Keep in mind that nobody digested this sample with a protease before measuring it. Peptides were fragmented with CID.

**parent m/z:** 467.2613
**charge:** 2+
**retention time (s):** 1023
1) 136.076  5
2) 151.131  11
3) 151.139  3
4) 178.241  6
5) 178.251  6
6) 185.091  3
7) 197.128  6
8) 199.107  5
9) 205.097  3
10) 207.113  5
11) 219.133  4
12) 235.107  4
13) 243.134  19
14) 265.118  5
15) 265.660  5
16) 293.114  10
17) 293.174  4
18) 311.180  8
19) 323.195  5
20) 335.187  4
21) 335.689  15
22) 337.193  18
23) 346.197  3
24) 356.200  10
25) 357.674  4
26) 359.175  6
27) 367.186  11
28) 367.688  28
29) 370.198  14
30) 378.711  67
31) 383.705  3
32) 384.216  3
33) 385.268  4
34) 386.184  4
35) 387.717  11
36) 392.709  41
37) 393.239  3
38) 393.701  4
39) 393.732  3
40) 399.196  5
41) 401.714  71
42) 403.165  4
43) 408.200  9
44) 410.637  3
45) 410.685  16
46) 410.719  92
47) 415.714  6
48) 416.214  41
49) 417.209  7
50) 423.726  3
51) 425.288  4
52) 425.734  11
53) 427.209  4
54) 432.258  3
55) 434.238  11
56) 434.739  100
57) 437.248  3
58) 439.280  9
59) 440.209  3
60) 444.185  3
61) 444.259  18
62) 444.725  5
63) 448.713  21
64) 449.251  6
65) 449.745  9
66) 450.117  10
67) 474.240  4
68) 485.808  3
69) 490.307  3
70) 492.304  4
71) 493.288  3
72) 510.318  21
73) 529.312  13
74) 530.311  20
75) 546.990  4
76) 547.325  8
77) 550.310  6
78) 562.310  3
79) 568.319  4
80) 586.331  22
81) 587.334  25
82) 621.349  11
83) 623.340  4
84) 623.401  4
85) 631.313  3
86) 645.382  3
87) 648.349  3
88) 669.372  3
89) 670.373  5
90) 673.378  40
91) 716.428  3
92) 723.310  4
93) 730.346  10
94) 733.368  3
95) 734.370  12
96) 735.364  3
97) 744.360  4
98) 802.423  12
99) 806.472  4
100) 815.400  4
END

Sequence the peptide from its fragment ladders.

Taking the precursor at m/z 467.2613 with its charge of 2+, we get a neutral mass of 932.508 Da.

The b ladder begins at 1.007 (a proton) and is read from the N-terminus:
b? 311.180: +310.173 = an open gap
b? 439.280: +128.100 = K
b? 510.318: +71.038 = A
b? 673.378: +163.060 = Y
b? 802.423: +129.045 = E
From the last b ion to the whole peptide (MH+ - H2O): 113.08 = L/I

Together the steps give {310.173}KAYEL, with each open stretch written as its mass. Read L as L or I.

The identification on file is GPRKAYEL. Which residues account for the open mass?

GPR accounts for the 310.173 gap (calc. 310.175).
Peptide mass: 932.508 Da (calculated).

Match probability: 99%
Fragment ions: 136.076 immonium Y, 243.134 y2-H2O, 293.174 b3-H2O, 311.180 b3, 337.193 b6^2, 392.709 b7-H2O^2, 401.714 b7^2, 439.280 b4, 492.304 b5-H2O, 493.288 b5-NH3, 510.318 b5, 623.340 y5, 645.382 a6, 673.378 b6, 802.423 b7
Looks chimeric with: TPM(+15.99)GPGRTV, 2+, precursor 466.24. Ions: 199.107 b2, 219.133 y2, 403.165 b4, 432.258 y4, 529.312 y5, 586.331 y6, 733.368 y7